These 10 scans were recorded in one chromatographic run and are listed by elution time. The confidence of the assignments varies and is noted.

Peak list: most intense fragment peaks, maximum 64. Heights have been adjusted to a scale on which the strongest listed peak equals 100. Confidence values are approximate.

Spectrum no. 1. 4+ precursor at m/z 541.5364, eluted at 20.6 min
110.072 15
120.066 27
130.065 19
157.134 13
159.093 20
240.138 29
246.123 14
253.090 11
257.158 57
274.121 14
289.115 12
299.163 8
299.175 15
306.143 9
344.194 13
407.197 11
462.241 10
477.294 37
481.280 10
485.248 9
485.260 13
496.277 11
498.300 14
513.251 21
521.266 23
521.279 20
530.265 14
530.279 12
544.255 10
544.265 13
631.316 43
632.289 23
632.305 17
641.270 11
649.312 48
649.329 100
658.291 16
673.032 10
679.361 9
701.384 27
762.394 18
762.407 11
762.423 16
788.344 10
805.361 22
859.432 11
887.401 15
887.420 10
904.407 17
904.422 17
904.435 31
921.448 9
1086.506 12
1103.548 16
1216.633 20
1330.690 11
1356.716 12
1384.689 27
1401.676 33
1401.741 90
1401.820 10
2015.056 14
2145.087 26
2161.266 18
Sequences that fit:
1) KYDHNFVKAINAIQKSWT (prob. 0.99)
Formula: C100H151N27O27
Share of listed intensity explained: 49%
Ion assignments: 110.07 H immonium | 120.07 y_1 | 159.09 W immonium | 257.16 internal QK | 306.14 y_2 | 344.19 internal QKS | 407.20 b_3 | 521.27 y_4 | 544.26 b_4 | 631.32 y_5-18 | 632.31 y_5-17 | 641.27 b_5-17 | 649.33 y_5 | 658.29 b_5 | 762.41 y_6 | 788.34 b_6-17 | 805.36 b_6 | 887.40 b_7-17 | 904.44 b_7 | 1103.55 b_9 | 1216.63 b_10 | 1330.69 b_11 | 1384.69 b_12-17 | 1401.74 b_12

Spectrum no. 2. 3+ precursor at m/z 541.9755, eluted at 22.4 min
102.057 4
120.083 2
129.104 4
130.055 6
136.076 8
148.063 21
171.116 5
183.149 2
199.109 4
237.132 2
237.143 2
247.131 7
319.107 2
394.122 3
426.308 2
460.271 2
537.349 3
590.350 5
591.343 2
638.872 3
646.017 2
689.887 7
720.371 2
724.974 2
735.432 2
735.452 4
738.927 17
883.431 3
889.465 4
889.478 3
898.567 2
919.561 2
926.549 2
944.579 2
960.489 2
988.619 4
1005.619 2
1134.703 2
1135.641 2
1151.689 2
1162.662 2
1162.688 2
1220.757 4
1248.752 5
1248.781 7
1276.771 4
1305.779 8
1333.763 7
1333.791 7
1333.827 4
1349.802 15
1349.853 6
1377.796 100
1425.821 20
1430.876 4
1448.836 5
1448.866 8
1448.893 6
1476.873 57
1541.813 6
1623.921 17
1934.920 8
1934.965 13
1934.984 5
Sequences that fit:
1) TPPRLVAPRFLEVE (prob. 0.90)
Formula: C75H122N20O20
Share of listed intensity explained: 63%
Ion assignments: 120.08 F immonium | 148.06 y_1 | 171.12 a_2 | 199.11 b_2 | 247.13 y_2 | 537.35 internal PRLVA | 735.45 b_7 | 738.93 b_13^2 | 889.48 y_7 | 988.62 b_9 | 1220.76 a_11 | 1248.75 b_11 | 1349.80 a_12 | 1377.80 b_12 | 1425.82 y_12 | 1448.87 a_13 | 1476.87 b_13 | 1623.92 precursor

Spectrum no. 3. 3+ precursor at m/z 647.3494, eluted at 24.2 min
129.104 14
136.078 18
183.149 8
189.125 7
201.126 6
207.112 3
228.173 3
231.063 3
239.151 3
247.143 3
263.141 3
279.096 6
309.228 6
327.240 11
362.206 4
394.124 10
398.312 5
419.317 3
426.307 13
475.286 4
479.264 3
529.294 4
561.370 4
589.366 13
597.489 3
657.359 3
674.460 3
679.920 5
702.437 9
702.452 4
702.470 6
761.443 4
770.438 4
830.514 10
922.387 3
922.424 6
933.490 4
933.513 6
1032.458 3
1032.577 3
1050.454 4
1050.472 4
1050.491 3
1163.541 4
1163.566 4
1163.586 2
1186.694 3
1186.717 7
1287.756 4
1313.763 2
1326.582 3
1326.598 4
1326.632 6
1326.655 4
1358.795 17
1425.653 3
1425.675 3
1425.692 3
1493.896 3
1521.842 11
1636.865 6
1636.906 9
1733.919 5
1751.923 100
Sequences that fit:
1) KVVVYLQKLDTAYDDLG (prob. 0.99)
Formula: C89H142N20O28
Share of listed intensity explained: 62%
Ion assignments: 136.08 Y immonium | 189.13 y_2 | 228.17 b_2 | 231.06 internal DD | 263.14 internal VY | 279.10 internal YD | 309.23 b_3-18 | 327.24 b_3 | 362.21 internal VVY | 394.12 internal YDD | 398.31 a_4 | 426.31 b_4 | 589.37 b_5 | 674.46 a_6 | 702.45 b_6 | 761.44 b_13^2 | 830.51 b_7 | 1186.72 b_10 | 1287.76 b_11 | 1358.80 b_12 | 1521.84 b_13 | 1636.91 b_14 | 1733.92 b_15-18 | 1751.92 b_15

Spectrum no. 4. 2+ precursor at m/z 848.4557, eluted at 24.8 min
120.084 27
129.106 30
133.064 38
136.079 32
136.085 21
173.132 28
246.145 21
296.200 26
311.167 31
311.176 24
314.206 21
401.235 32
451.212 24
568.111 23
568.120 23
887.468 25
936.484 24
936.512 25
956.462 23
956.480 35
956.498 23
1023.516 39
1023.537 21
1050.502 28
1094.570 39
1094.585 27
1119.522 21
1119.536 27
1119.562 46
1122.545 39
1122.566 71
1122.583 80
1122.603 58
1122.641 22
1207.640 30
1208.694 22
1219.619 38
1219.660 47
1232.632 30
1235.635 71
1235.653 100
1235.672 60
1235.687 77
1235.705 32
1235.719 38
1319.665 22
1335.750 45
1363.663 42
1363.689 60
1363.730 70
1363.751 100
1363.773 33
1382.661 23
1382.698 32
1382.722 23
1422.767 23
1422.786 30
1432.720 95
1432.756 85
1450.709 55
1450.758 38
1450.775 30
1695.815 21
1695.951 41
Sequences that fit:
1) ISIYSSERSVLQSIN (prob. 0.99)
Formula: C73H122N20O26
Share of listed intensity explained: 22%
Ion assignments: 246.15 y_2 | 296.20 b_3-18 | 314.21 b_3 | 936.48 b_8 | 1023.52 b_9 | 1094.59 a_10 | 1122.58 b_10 | 1235.67 b_11 | 1363.73 b_12 | 1382.70 y_12 | 1422.77 a_13 | 1432.76 b_13-18 | 1450.76 b_13

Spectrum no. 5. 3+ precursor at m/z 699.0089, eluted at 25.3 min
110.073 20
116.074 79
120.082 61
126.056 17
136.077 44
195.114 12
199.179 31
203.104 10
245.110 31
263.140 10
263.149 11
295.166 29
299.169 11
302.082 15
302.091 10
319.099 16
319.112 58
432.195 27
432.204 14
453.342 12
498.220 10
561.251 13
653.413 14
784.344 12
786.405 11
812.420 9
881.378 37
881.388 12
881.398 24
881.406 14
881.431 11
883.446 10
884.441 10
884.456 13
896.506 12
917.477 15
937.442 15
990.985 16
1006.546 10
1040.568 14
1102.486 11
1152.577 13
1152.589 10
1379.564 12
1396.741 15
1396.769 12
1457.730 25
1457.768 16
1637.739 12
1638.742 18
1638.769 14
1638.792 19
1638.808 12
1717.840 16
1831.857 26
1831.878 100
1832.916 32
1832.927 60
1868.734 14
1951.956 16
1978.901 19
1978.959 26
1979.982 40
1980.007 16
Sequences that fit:
1) PPPPVIYNGAHTGSSLEDFP (prob. 0.90)
Formula: C96H139N23O30
Share of listed intensity explained: 23%
Ion assignments: 110.07 H immonium | 120.08 F immonium | 136.08 Y immonium | 195.11 b_2 | 263.14 y_2 | 786.41 b_16-17^2 | 917.48 b_9-18 | 990.99 y_19-17^2 | 1006.55 b_10 | 1457.73 b_15-18 | 1717.84 b_17 | 1832.92 b_18 | 1979.98 b_19

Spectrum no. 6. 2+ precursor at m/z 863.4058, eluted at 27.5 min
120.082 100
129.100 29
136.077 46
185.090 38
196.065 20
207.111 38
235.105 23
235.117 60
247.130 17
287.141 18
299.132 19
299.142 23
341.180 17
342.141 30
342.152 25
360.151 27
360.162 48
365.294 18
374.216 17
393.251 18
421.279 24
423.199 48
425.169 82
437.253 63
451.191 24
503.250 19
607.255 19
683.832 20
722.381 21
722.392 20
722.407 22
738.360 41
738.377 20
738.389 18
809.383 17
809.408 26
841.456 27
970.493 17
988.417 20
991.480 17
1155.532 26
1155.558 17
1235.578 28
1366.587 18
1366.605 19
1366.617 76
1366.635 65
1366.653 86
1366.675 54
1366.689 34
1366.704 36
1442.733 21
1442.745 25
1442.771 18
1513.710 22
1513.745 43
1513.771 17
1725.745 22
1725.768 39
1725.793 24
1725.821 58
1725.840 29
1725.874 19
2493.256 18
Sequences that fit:
1) DPFPNSSTAAKSFEDL (prob. 0.90)
Formula: C76H112N18O28
Share of listed intensity explained: 17%
Ion assignments: 120.08 F immonium | 185.09 a_2 | 247.13 y_2 | 683.83 y_13^2 | 809.41 y_7 | 1155.56 y_11 | 1366.65 y_13 | 1513.71 y_14 | 1725.79 precursor

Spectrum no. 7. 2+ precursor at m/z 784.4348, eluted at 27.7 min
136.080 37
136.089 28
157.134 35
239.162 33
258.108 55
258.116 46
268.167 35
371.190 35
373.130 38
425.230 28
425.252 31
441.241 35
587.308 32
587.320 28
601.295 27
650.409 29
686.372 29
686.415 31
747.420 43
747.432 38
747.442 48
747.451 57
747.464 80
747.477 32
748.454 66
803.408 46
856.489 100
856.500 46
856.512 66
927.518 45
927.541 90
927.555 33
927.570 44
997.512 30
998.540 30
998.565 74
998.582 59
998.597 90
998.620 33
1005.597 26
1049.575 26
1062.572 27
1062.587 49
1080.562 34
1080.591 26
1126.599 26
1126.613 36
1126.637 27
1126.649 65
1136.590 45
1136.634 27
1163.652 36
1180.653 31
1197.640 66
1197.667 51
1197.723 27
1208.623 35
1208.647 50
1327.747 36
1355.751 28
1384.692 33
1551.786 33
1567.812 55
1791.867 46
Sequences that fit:
1) ADALAQAAGLVNAGRIG (prob. 0.90)
Formula: C66H114N22O22
Share of listed intensity explained: 16%
Ion assignments: 258.11 b_3 | 371.19 b_4 | 587.32 y_6 | 856.50 y_9 | 927.54 y_10 | 998.58 y_11 | 1126.64 y_12 | 1180.65 y_13-17 | 1197.67 y_13

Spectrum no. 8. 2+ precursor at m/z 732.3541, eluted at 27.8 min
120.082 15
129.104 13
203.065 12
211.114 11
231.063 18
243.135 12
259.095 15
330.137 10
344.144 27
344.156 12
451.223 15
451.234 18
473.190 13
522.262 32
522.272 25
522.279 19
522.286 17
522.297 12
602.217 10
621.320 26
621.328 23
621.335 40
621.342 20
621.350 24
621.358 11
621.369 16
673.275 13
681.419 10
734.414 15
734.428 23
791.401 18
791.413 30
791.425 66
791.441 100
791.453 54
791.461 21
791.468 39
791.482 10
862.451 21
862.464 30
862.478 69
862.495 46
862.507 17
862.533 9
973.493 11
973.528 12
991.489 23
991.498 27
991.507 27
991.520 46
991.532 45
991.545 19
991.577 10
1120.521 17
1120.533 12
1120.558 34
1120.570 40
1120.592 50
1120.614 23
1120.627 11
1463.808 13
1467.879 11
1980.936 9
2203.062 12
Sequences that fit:
1) DDIEEAGIVAREF (prob. 0.99)
Formula: C63H98N16O24
Share of listed intensity explained: 30%
Ion assignments: 120.08 F immonium | 203.07 a_2 | 231.06 b_2 | 344.14 b_3 | 451.23 y_3 | 473.19 b_4 | 522.27 y_4 | 621.34 y_5 | 673.28 b_6 | 734.41 y_6 | 791.44 y_7 | 862.48 y_8 | 973.49 y_9-18 | 991.52 y_9 | 1120.56 y_10

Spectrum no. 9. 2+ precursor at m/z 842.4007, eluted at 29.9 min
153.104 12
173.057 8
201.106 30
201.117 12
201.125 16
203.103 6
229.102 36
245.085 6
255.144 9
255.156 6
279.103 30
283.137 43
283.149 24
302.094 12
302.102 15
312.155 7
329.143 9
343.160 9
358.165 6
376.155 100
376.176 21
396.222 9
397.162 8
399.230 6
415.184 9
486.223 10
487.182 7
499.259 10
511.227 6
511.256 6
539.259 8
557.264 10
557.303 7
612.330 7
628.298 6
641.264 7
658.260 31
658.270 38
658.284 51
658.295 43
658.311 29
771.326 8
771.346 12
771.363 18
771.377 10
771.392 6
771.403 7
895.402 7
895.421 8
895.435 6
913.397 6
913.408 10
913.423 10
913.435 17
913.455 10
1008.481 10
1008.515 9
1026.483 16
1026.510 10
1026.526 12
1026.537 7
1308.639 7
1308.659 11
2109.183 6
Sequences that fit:
1) GDEIGLDAAALPGQPME (prob. 0.99)
Formula: C71H114N18O27S
Share of listed intensity explained: 34%
Ion assignments: 173.06 b_2 | 279.10 y_2 | 302.10 b_3 | 376.16 y_3 | 396.22 internal LPGQ | 415.18 b_4 | 487.18 y_4-17 | 641.26 y_6-17 | 658.28 y_6 | 771.35 b_8 | 771.38 y_7 | 895.42 b_10-18 | 895.44 y_9-18 | 913.42 b_10 | 913.44 y_9 | 1008.52 b_11-18 | 1026.51 b_11 | 1308.64 b_14

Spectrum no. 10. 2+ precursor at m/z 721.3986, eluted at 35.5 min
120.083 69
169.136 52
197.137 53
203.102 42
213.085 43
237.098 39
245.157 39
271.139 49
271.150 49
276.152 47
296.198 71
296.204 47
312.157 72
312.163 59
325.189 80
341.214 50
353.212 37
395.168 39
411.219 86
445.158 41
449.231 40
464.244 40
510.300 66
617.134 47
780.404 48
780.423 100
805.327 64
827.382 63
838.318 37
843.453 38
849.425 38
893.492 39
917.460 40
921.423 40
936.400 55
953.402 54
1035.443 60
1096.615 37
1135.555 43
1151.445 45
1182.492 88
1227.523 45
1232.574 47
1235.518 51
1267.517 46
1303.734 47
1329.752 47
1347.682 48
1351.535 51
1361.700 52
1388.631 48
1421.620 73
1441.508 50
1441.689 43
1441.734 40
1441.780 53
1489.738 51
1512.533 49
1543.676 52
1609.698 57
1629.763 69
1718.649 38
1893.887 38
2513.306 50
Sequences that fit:
1) VDPVVAAGAVVTSSGI (prob. 0.80)
2) DPVVAAGAVVTSSGIV (prob. 0.10)
Ion assignments, taking the likeliest candidate: 276.15 y_3 | 312.16 b_3 | 411.22 b_4 | 464.24 y_5 | 510.30 b_5 | 780.42 b_9 | 843.45 y_10-18

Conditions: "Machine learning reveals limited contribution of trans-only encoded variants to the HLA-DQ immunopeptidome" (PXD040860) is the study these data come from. Sample: Homo sapiens. HLA-DQ-bound peptides were purified with an HLA-DQ-specific antibody from 16 HLA-homozygous B lymphoblastoid cell lines covering 14 frequent HLA-DQ molecules. The data were used to train and evaluate a peptide presentation predictor and to test whether trans-only HLA-DQ alpha/beta variants contribute to the HLA-DQ immunopeptidome. Each cell line's eluate was fractionated by reversed-phase HPLC, and each fraction was run separately. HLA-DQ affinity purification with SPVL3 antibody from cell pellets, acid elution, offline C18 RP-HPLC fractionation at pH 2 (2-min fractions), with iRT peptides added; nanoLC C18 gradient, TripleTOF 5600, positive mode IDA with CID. Recorded for this sample: run type: fraction series; strain: IHW09090; material: HLA-homozygous B lymphoblastoid cells; medium: RPMI with 15% fetal bovine serum and sodium pyruvate; extract: HLA-DQ-bound peptides (SPVL3 antibody affinity eluate); fraction: RP-HPLC fraction 23. No digest: the peptides were measured without adding a protease. The data come from TripleTOF 5600.